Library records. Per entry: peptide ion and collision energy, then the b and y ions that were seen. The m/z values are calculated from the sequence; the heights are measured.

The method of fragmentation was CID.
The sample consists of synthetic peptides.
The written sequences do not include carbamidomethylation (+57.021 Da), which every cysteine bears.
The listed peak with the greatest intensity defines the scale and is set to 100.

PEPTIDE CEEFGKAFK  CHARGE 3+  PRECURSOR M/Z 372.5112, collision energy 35
147.113 11 y1
147.594 1 y2^2
183.113 2 y3^2
247.160 4 y4^2
275.671 33 y5^2
290.081 17 b2
294.181 9 y2
349.205 100 y6^2
365.218 24 y3
376.158 3 b6^2
411.676 5 b7^2
413.727 47 y7^2
419.123 26 b3
478.248 38 y8^2
485.210 20 b8^2
493.313 6 y4
550.335 20 y5
566.192 3 b4
623.213 2 b5
697.403 2 y6
751.308 2 b6
822.345 5 b7
826.446 1 y7

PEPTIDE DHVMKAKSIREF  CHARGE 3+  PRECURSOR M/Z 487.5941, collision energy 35
166.086 4 y1
226.119 2 y3^2
242.105 1 b4^2
253.093 32 b2
295.129 1 y2
306.152 2 b5^2
326.177 1 y5^2
341.671 1 b6^2
352.162 17 b3
390.224 8 y6^2
405.718 17 b7^2
425.743 10 y7^2
449.234 100 b8^2
483.202 1 b4
489.790 2 y8^2
555.310 33 y9^2
564.314 12 y4
604.845 61 y10^2
611.297 3 b5
648.348 6 b11^2
651.346 46 y5
673.374 1 y11^2
682.334 3 b6
779.441 6 y6
810.429 1 b7
850.478 7 y7
897.461 1 b8
978.573 1 y8
1109.614 1 y9

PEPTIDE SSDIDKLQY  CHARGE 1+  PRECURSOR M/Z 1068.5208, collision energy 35
310.140 1 y2
403.182 6 b4
423.224 1 y3
518.209 16 b5
551.319 12 y4
646.304 18 b6
666.346 8 y5
759.388 100 b7
779.430 16 y6
887.447 86 b8
894.457 6 y7
981.489 1 y8

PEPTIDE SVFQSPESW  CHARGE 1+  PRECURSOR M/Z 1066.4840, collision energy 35
334.176 1 b3
421.172 1 y3
462.235 1 b4
518.225 100 y4
549.267 18 b5
605.257 47 y5
646.320 1 b6
733.315 18 y6
775.362 13 b7
862.394 60 b8
880.384 54 y7
979.452 1 y8

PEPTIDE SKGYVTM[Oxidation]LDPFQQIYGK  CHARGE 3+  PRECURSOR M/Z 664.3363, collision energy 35
204.134 5 y2
216.134 6 b2
268.147 2 b5^2
273.156 3 b3
367.198 19 y3
368.703 7 y6^2
392.189 4 b7^2
436.219 9 b4
442.237 8 y7^2
448.731 17 b8^2
480.282 19 y4
490.764 100 y8^2
506.244 71 b9^2
535.287 42 b5
548.277 24 y9^2
554.771 16 b10^2
608.340 37 y5
628.305 45 b11^2
636.335 75 b6
678.337 11 y11^2
692.334 17 b12^2
728.861 14 y12^2
736.399 25 y6
756.364 14 b13^2
778.395 10 y13^2
783.371 30 b7
812.906 49 b14^2
859.927 12 y14^2
883.467 16 y7
888.437 9 y15^2
894.437 41 b15^2
896.455 29 b8
922.948 14 b16^2
952.485 6 y16^2
980.520 95 y8
1011.482 54 b9
1095.547 12 y9
1108.534 1 b10
1208.631 4 y10
1383.661 1 b12
1718.846 1 y14

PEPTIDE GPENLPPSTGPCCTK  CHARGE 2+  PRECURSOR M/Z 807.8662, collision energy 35
248.160 1 y2
284.124 1 b3
398.167 2 b4
408.191 1 y3
412.175 1 y7^2
504.218 1 y9^2
511.251 15 b5
552.744 6 y10^2
568.222 1 y4
608.304 2 b6
609.286 1 y11^2
665.275 2 y5
666.308 1 y12^2
705.357 1 b7
722.296 5 y6
730.829 1 y13^2
792.389 2 b8
823.344 2 y7
893.436 2 b9
910.376 1 y8
950.458 1 b10
1007.428 7 y9
1047.510 1 b11
1104.481 100 y10
1207.541 1 b12
1217.565 3 y11
1331.608 1 y12
1367.572 1 b13
1460.651 1 y13
1468.620 1 b14

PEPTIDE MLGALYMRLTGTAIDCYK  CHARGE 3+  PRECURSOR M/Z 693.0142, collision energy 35
235.607 1 y3^2
245.132 6 b2
293.121 1 y4^2
302.153 3 b3
310.176 1 y2
349.663 1 y5^2
373.190 7 b4
385.181 1 y6^2
464.216 1 y8^2
468.743 3 b8^2
470.207 4 y3
486.274 7 b5
514.740 2 y9^2
525.285 3 b9^2
575.809 10 b10^2
585.234 11 y4
604.320 9 b11^2
649.332 16 y11^2
649.338 16 b6
654.844 8 b12^2
698.318 4 y5
714.852 12 y12^2
746.904 5 b14^2
769.355 7 y6
780.378 3 b7
796.384 42 y13^2
804.418 3 b15^2
852.926 36 y14^2
870.403 4 y7
888.445 6 y15^2
916.955 100 y16^2
927.424 13 y8
936.479 3 b8
965.965 3 b17^2
973.497 14 y17^2
1028.472 4 y9
1049.563 2 b9
1141.556 1 y10
1150.611 1 b10
1207.633 1 b11
1297.657 1 y11
1308.680 1 b12
1379.717 1 b13

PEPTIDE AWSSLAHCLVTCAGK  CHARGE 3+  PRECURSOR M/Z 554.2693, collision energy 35
204.134 1 y2
218.105 1 y4^2
258.124 24 b2
275.171 1 y3
318.163 1 y6^2
345.156 3 b3
377.188 1 b7^2
432.188 1 b4
435.202 2 y4
454.720 1 y8^2
513.745 7 b9^2
523.250 3 y9^2
536.250 27 y5
545.272 20 b5
558.768 1 y10^2
563.279 1 b10^2
613.803 4 b11^2
615.310 3 y11^2
616.309 3 b6
635.318 7 y6
658.826 15 y12^2
693.818 15 b12^2
702.342 100 y13^2
729.337 2 b13^2
748.402 2 y7
753.368 1 b7
757.848 16 b14^2
795.382 1 y14^2
908.433 2 y8
913.398 1 b8
1026.483 2 b9
1045.492 1 y9
1125.551 1 b10

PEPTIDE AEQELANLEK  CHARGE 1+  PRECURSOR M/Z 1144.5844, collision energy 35
329.146 2 b3
389.239 5 y3
458.188 10 b4
503.282 59 y4
571.272 20 b5
574.320 51 y5
642.309 24 b6
687.404 49 y6
756.352 28 b7
816.446 23 y7
869.436 100 b8
944.505 49 y8
998.479 35 b9
1073.547 4 y9